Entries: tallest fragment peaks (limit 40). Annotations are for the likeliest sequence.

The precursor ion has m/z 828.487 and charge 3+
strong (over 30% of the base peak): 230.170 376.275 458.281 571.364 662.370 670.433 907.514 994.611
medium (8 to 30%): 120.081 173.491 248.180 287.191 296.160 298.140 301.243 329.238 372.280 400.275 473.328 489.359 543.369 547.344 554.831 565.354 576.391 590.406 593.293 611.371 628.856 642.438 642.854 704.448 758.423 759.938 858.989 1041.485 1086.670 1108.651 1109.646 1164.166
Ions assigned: none
Best hit: none found
Neutral mass: 2482.439 Da

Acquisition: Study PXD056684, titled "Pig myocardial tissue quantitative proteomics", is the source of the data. Species of origin: Sus scrofa domesticus. Sample details: strain: Large White; material: myocardial tissue. The proteins were cleaved with trypsin. The instrument in this experiment was Orbitrap Fusion; ions were fragmented by HCD.